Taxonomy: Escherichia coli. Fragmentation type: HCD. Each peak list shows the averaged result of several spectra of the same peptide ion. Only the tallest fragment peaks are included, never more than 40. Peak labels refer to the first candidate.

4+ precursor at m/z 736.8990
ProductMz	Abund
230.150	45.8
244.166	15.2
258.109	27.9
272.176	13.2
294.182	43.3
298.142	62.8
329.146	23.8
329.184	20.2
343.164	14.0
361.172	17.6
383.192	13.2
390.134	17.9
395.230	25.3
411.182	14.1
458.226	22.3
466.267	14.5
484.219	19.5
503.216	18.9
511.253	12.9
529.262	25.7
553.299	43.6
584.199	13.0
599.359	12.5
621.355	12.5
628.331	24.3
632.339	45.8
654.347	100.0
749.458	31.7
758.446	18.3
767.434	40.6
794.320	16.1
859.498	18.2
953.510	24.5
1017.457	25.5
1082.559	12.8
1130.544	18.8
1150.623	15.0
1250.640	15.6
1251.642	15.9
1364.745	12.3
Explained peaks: y6 = 654.347 | int(PAE) = 298.142 | int(TK) = 230.150 | y5 = 553.299 | y2 = 294.182 | y7 = 767.434 | int(QE) = 258.109 | b5 = 529.262 | b9 = 1017.457 | y3 = 395.230 | y8 = 953.510 | b6 = 628.331 | int(QEA) = 329.146 | b4 = 458.226 | b3 = 329.184 | int(PAEW) = 484.219 | int(MEEI) = 503.216 | b10 = 1130.544 | int(MEE) = 390.134 | int(TSAT) = 361.172 | y11 isotope = 1251.642 | y11 = 1250.640 | y20-17^2+ = 1150.623 | y4 = 466.267 | b5-18 = 511.253 | y9 = 1082.559 | int(PILPAE) = 621.355
ID: SLQEAVMEEIIKPILPAEWLTSATKF (near certain)
Modifications: none | Bonds covered: 15 of 25 | Protein's organism: Escherichia coli